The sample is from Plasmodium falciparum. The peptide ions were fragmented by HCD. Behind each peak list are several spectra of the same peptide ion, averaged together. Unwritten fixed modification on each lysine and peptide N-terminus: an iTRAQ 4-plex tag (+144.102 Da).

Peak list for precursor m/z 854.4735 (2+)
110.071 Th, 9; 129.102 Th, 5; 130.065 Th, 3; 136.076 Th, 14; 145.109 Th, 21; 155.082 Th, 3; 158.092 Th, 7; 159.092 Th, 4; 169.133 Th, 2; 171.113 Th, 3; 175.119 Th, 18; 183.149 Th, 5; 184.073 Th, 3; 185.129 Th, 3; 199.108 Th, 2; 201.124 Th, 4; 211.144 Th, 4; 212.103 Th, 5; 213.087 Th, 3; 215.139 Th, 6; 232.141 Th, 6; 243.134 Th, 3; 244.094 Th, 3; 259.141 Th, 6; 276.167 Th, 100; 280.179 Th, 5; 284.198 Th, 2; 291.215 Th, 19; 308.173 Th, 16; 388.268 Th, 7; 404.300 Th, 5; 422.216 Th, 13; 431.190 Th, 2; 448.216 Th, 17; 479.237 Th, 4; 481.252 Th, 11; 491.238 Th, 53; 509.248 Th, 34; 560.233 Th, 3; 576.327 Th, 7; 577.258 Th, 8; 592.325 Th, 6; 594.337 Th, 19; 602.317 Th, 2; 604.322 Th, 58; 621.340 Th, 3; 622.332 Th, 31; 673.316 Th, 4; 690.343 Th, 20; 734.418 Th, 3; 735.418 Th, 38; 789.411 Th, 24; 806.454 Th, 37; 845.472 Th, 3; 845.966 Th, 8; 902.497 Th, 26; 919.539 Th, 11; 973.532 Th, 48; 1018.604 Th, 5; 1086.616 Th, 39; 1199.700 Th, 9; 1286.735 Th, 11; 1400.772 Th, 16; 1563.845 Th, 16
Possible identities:
#1 YNSLLALVLEGDTR	0.99
Modifications: only the fixed ones | Cleavages seen: 12 of 13
Annotated peaks: 136.076: imm(Y), 145.109: cleaved tag, 158.092: y1-17, 175.119: y1, 185.129: internal LA, 201.124: internal SL, 215.139: internal LE-28, 243.134: internal LE, 259.141: y2-17, 276.167: y2, 280.179: a1, 284.198: internal ALV, 308.173: b1, 422.216: b2, 431.190: y4-17, 448.216: y4, 481.252: a3, 491.238: b3-18, 509.248: b3, 560.233: y5-17, 577.258: y5, 594.337: a4, 604.322: b4-18, 622.332: b4, 673.316: y6-17, 690.343: y6, 735.418: b5, 789.411: y7, 806.454: b6, 845.472: prec-18^2+, 845.966: prec-17^2+, 902.497: y8, 919.539: b7, 973.532: y9, 1018.604: b8, 1086.616: y10, 1199.700: y11, 1286.735: y12, 1400.772: y13